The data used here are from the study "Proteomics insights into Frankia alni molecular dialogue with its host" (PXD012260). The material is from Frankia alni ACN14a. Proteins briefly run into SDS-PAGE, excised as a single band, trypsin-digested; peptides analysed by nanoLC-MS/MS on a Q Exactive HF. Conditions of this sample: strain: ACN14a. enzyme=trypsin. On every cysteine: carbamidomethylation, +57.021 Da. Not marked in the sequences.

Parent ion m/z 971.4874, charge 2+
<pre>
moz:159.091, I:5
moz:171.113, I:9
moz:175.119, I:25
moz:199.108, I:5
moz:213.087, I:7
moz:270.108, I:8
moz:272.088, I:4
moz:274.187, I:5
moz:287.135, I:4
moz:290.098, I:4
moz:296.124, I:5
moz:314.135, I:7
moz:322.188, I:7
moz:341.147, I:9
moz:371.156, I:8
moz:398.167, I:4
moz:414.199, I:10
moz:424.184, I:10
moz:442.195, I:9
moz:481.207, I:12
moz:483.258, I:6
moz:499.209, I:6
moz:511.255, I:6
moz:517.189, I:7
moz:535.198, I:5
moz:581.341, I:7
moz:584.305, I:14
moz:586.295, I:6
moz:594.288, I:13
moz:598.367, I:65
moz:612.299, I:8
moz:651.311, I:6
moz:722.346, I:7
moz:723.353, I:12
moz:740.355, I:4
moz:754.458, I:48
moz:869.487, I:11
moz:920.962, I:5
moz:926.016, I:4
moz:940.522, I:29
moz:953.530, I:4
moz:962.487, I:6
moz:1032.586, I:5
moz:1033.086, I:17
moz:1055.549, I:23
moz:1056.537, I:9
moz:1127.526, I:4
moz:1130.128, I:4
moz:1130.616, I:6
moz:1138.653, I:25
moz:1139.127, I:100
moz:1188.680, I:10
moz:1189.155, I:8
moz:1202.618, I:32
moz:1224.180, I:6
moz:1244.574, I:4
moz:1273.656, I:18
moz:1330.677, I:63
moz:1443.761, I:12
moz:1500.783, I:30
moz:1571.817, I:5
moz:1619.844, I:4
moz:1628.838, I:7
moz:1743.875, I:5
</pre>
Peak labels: 175.119 y1, 274.187 y2, 598.367 y5, 754.458 y7, 869.487 y8, 940.522 y9, 1055.549 y10, 1202.618 y11, 1273.656 y12, 1330.677 y13, 1443.761 y14, 1500.783 y15, 1571.817 y16, 1628.838 y17, 1743.875 y18, 920.962 y19 2+, 199.108 b2, 314.135 b3, 371.156 b4, 442.195 b5, 612.299 b7, 740.355 b9, 581.341 y5-NH3, 296.124 b3-H2O, 424.184 b5-H2O, 481.207 b6-H2O, 594.288 b7-H2O, 651.311 b8-H2O, 722.346 b9-H2O, 171.113 a2, 414.199 a5, 584.305 a7, 962.487 prec-H2O 2+, 213.087 int(PD), 270.108 int(PDG), 341.147 int(PDGA), 398.167 int(PDGAG), 511.255 int(PDGAGL)
Best hit: TPDGAGLGAFDADGVPQVVR, probability 99%
Modifications: none
Precursor error: +0.5 ppm
Bond coverage: 16 of 19
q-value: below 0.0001
Source protein: Glutamine amidotransferase type-2 domain-containing protein (FRAAL6624, Q0RBD9)
Organism: Frankia alni
Precursor neutral mass: 1940.960 Da